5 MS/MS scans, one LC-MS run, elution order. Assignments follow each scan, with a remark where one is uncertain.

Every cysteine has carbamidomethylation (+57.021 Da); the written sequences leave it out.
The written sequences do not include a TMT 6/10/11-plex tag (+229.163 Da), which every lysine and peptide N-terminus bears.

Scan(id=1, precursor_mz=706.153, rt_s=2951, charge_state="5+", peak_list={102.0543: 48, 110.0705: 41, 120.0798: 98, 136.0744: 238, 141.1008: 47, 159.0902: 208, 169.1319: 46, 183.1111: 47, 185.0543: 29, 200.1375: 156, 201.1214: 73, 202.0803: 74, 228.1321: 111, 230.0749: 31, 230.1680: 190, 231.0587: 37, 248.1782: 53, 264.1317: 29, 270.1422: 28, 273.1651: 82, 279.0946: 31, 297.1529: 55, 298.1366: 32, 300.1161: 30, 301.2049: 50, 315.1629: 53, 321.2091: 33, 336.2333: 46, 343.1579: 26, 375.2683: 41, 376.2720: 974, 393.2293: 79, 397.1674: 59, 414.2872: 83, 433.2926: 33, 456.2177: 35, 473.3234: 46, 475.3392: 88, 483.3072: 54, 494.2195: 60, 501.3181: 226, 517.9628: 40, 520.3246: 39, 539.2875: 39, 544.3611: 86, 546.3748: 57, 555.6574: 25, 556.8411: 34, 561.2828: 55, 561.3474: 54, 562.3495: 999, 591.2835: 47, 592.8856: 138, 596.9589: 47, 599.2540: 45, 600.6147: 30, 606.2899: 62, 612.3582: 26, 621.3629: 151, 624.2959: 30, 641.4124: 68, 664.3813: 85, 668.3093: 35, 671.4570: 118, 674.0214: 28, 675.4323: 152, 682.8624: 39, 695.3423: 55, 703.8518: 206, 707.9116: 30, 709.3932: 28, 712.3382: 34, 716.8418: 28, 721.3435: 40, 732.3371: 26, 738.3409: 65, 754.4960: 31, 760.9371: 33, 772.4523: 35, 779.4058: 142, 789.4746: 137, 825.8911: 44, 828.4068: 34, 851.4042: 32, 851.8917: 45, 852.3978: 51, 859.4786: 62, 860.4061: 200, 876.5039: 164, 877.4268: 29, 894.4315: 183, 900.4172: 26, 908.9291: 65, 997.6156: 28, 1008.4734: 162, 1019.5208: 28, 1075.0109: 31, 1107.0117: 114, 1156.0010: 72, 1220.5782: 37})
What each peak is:
376.2720 → y1 +K
562.3495 → y2 +W
675.4323 → y3 +L
789.4746 → y4 +N
876.5039 → y5 +S
301.2049 → b1 +A
414.2872 → b2 +L
501.3181 → b3 +S
664.3813 → b4 +Y
779.4058 → b5 +D
894.4315 → b6 +D
1008.4734 → b7 +N
703.8518 → b10++ +LER
825.8911 → b12++ +PM(ox)
1156.0010 → b18++
273.1651 → y2-NH3++
772.4523 → y4-NH3
859.4786 → y5-NH3
483.3072 → b3-H2O
695.3423 → b10-NH3++
860.4061 → b13-H3PO4++
908.9291 → b14-H3PO4++
1107.0117 → b18-H3PO4++
1220.5782 → b20-H3PO4++
473.3234 → a3
183.1111 → int(LS-H2O)
200.1375 → int(NL-CO)
201.1214 → int(LS)
202.0803 → int(SN)
228.1321 → int(NL)
230.0749 → int(DN)
231.0587 → int(DD)
279.0946 → int(YD)
297.1529 → int(NIS-H2O)
300.1161 → int(PSD)
315.1629 → int(NIS)
343.1579 → int(DNL)
397.1674 → int(PPSD)
494.2195 → int(PPPSD)
624.2959 → int(PPSDIN)
102.0543 → imm(E)
136.0744 → imm(Y)
159.0902 → imm(W)
230.1680 → intact tag
Best match: ALSYDDNLERPM(ox)S(ph)PPPSDINISNLWK, probability 99%
Modifications: oxidation on M12 and phosphorylation on S13 | Calculated mass: 3525.7257 Da | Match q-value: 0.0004

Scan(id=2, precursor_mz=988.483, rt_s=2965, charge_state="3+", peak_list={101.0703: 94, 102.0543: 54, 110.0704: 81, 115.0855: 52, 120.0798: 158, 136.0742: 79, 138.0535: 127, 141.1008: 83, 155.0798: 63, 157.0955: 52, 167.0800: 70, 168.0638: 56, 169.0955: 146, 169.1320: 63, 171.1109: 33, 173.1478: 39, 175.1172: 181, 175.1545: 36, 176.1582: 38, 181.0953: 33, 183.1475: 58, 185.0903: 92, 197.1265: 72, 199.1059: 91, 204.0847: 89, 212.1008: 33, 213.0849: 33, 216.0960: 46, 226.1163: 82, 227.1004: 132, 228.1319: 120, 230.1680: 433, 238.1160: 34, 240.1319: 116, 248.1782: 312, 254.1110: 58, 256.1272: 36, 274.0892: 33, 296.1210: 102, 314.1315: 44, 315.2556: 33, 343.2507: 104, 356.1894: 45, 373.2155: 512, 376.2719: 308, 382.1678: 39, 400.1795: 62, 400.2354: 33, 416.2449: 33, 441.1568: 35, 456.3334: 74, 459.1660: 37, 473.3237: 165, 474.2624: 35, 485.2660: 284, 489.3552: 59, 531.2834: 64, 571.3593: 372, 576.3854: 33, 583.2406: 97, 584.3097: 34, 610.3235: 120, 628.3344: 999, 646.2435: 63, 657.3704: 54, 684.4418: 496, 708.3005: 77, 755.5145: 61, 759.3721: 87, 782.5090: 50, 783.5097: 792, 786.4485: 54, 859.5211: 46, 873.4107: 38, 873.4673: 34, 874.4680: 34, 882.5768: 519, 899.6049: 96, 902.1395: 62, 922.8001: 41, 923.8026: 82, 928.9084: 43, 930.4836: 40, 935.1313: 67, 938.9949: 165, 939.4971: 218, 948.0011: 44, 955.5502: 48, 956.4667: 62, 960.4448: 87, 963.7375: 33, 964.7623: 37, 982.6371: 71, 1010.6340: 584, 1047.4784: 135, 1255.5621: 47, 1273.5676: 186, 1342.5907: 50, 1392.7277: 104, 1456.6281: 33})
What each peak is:
175.1172 → y1 +R
373.2155 → y3 +PT
474.2624 → y4 +T
531.2834 → y5 +G
628.3344 → y6 +P
759.3721 → y7 +M
873.4107 → y8 +N
960.4448 → y9 +S
1047.4784 → y10 +S
1273.5676 → y12 +PE
343.2507 → b1 +L
456.3334 → b2 +L
571.3593 → b3 +D
684.4418 → b4 +L
783.5097 → b5 +V
882.5768 → b6 +V
1010.6340 → b7 +Q
356.1894 → y3-NH3
610.3235 → y6-H2O
1255.5621 → y12-H2O
1342.5907 → y13-H3PO4
1456.6281 → y14-H3PO4
315.2556 → a1
755.5145 → a5
982.6371 → a7
155.0798 → int(PG)
157.0955 → int(PS-CO)
167.0800 → int(PS-H2O)
171.1109 → int(TP-CO)
181.0953 → int(TP-H2O)
185.0903 → int(PS)
199.1059 → int(TP)
216.0960 → int(SQ)
226.1163 → int(QP)
227.1004 → int(PE)
228.1319 → int(VQ)
238.1160 → int(PGT-H2O)
256.1272 → int(PGT)
296.1210 → int(PES-H2O)
314.1315 → int(PES)
400.1795 → int(QPSS)
646.2435 → int(PESSNM)
101.0703 → imm(Q)
102.0543 → imm(E)
230.1680 → intact tag
Best match: LLDLVVQPSSQNS(ph)PESSNMPGTPTR, probability 95%
Modifications: phosphorylation on S13 | Calculated mass: 2962.4310 Da | Protein: AT hook-containing transcription factor 1 (ahctf1, A0A8N7T6T7) | Position in protein: 1118-1142

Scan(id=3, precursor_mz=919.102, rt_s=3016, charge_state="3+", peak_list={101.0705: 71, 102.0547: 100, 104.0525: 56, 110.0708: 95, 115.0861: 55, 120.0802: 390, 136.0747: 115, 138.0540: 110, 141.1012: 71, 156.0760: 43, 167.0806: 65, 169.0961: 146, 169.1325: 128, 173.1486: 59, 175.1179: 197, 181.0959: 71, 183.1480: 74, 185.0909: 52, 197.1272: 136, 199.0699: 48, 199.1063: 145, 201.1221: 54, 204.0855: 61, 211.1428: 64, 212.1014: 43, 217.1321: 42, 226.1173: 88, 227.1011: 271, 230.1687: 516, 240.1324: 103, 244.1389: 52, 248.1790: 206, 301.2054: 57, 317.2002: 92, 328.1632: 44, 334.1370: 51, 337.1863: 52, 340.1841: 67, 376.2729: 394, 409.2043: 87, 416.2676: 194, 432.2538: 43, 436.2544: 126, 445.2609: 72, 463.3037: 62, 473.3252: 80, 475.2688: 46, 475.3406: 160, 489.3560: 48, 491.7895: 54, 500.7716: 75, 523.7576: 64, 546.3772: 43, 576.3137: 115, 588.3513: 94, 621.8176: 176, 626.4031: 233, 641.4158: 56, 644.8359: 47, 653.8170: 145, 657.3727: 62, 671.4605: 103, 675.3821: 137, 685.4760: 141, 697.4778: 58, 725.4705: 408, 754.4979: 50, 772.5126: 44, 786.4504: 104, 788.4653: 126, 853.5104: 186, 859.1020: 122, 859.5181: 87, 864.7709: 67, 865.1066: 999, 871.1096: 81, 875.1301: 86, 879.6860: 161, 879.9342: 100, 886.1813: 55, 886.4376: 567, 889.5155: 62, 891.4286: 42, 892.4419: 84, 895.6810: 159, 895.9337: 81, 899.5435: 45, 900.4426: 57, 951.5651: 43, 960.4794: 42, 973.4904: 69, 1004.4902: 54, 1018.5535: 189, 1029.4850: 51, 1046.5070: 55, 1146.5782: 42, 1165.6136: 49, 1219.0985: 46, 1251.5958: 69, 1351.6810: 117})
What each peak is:
175.1179 → y1 +R
317.2002 → b1 +S
475.2688 → b3 +GT
588.3513 → b4 +L
675.3821 → b5 +S
788.4653 → b6 +I
889.5155 → b7 +T
1018.5535 → b8 +E
1165.6136 → b9 +F
1351.6810 → b11 +AD
244.1389 → y2-H3PO4
1046.5070 → y10-H3PO4
523.7576 → y10-H3PO4++
653.8170 → y12-H3PO4++
657.3727 → b5-H2O
886.4376 → precursor-H3PO4+++
334.1370 → int(FAD)
102.0547 → imm(E)
104.0525 → imm(M)
120.0802 → imm(F)
230.1687 → intact tag
Best match: SGTLSITEFADM(ox)LSGNMSGIRS(ph)R, probability 95%
Modifications: oxidation on M12 and phosphorylation on S22 | Calculated mass: 2754.2921 Da | Protein: Plectin isoform X1 (plecb, A0A8M9PDC8) | Position in protein: 5600-5622

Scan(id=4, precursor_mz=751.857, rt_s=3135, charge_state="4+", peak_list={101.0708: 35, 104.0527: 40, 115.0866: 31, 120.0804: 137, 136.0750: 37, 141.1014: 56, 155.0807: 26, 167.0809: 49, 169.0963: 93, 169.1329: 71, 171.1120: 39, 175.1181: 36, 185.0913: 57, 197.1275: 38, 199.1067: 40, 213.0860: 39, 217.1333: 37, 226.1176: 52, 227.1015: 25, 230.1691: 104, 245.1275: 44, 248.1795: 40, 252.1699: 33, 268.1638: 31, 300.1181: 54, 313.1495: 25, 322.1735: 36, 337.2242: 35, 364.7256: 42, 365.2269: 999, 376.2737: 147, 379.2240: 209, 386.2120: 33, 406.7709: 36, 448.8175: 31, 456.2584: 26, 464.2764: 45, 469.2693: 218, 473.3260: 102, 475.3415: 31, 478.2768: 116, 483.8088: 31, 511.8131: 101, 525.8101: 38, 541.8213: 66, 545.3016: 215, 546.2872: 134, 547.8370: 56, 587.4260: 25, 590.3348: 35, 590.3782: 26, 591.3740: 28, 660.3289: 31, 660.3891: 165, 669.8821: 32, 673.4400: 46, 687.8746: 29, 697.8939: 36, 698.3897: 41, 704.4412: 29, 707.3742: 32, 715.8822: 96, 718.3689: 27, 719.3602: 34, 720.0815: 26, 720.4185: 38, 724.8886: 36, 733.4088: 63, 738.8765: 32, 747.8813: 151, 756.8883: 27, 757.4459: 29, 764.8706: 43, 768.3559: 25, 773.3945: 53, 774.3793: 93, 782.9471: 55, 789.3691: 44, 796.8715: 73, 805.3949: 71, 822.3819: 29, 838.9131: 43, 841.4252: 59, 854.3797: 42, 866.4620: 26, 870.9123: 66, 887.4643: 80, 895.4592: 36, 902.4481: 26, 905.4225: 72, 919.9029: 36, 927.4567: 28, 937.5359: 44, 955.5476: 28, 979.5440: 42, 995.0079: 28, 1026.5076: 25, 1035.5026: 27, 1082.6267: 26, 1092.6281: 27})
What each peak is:
175.1181 → y1 +R
386.2120 → y4 +GPG
905.4225 → y8
768.3559 → y13++
796.8715 → y14++ +G
854.3797 → y15++ +D
919.9029 → y16++ +M
478.2768 → b2 +TF
591.3740 → b3 +L
841.4252 → y8-CH4SO
719.3602 → y13-H3PO4++
747.8813 → y14-H3PO4++
764.8706 → y14-CH4SO++
805.3949 → y15-H3PO4++
822.3819 → y15-CH4SO++
870.9123 → y16-H3PO4++
927.4567 → y17-H3PO4++
1026.5076 → y19-H3PO4++
660.3891 → b4-H3PO4
757.4459 → b5-H3PO4
955.5476 → b7-H3PO4
1035.5026 → b7-H2O
101.0708 → imm(Q)
104.0527 → imm(M)
120.0804 → imm(F)
230.1691 → intact tag
Best match: TFLS(ph)PPTLMDGPPRLS(ph)PQFM(ox)GPGR, probability 99%
Modifications: phosphorylation on S4, phosphorylation on S16 and oxidation on M20 | Calculated mass: 3003.3992 Da | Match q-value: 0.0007 | Protein: CTAGE family member 5 precursor (mia2, A0AB13AB75) | Position in protein: 2383-2406

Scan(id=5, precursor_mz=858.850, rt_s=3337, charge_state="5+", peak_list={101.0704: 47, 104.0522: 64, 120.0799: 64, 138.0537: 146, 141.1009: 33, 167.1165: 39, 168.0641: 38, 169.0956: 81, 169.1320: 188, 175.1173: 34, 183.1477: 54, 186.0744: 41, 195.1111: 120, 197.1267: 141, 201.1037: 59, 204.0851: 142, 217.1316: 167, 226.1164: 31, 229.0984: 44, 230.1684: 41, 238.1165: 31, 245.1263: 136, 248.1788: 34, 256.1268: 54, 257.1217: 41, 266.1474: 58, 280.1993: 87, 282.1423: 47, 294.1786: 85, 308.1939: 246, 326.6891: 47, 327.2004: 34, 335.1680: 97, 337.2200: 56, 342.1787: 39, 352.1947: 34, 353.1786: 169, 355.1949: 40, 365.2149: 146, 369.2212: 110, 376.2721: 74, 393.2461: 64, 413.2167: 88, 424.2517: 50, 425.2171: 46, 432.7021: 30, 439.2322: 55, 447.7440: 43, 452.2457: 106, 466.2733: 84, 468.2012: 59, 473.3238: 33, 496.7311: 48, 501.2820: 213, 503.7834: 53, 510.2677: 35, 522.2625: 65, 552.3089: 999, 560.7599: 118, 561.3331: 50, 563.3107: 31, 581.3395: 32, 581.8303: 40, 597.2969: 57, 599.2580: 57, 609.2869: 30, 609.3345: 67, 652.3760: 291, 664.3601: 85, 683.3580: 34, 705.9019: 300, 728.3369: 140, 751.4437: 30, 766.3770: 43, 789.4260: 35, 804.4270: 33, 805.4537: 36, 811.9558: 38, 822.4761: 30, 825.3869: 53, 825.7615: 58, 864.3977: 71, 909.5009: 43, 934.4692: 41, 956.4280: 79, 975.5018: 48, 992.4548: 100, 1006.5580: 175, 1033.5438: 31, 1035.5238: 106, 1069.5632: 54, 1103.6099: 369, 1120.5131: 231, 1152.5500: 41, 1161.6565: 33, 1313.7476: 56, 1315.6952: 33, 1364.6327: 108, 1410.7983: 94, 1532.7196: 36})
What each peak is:
175.1173 → y1 +R
369.2212 → y3 +PP
652.3760 → y6 +PSV
326.6891 → y6++
751.4437 → y7 +V
822.4761 → y8 +A
909.5009 → y9 +S
1006.5580 → y10 +P
503.7834 → y10++
1103.6099 → y11 +P
552.3089 → y11++
1313.7476 → y13 +PI
1410.7983 → y14 +P
705.9019 → y14++
1069.5632 → y21++
599.2580 → b3 +TST(ph)
864.3977 → b6 +PPA
992.4548 → b7 +Q
1120.5131 → b8 +Q
1364.6327 → b10 +PF
1532.7196 → b12 +PA
352.1947 → y3-NH3
805.4537 → y8-NH3
501.2820 → b3-H3PO4
141.1009 → int(PA-CO)
167.1165 → int(PP-CO)
169.0956 → int(PA)
169.1320 → int(PV-CO)
195.1111 → int(PP)
197.1267 → int(PV)
201.1037 → int(PM-CO)
217.1316 → int(PF-CO)
226.1164 → int(QP)
229.0984 → int(PM)
238.1165 → int(PSA-H2O)
245.1263 → int(PF)
256.1268 → int(PSA)
257.1217 → int(QQ)
266.1474 → int(PPA)
282.1423 → int(PPS)
294.1786 → int(PVP)
308.1939 → int(PPI)
342.1787 → int(PFP)
353.1786 → int(PPSA)
355.1949 → int(PSAV)
365.2149 → int(PAPV)
393.2461 → int(PVPV)
413.2167 → int(PFPA)
425.2171 → int(PVPM)
439.2322 → int(MPPI)
452.2457 → int(PPSAV)
510.2677 → int(PFPAP)
522.2625 → int(PPAQQ)
561.3331 → int(PAPVPV)
563.3107 → int(PIPPSA)
597.2969 → int(PPSAPF)
609.3345 → int(PFPAPV)
101.0704 → imm(Q)
104.0522 → imm(M)
120.0799 → imm(F)
230.1684 → intact tag
Best match: TST(ph)PPAQQPFPAPVPVPMPPSAPFMPPIPPSAVPSVPPR, probability 55%; TS(ph)TPPAQQPFPAPVPVPMPPSAPFMPPIPPSAVPSVPPR, probability 35%
Protein: Numb (numb, Q1XD15) | Position in protein: 476-514

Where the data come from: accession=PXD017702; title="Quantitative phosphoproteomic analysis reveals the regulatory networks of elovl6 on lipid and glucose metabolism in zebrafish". Sample from Danio rerio. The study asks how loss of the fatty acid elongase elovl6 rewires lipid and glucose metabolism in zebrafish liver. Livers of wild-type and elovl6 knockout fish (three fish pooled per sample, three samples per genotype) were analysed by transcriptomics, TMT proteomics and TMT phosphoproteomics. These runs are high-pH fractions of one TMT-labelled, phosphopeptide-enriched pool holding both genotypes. Recorded for this sample: material: liver; extract: IMAC phosphopeptide enrichment; tmt mix: wild type and elovl6 knockout livers. The protein sample was treated with trypsin for digestion. Instrument: Q Exactive Plus (fragmentation by HCD).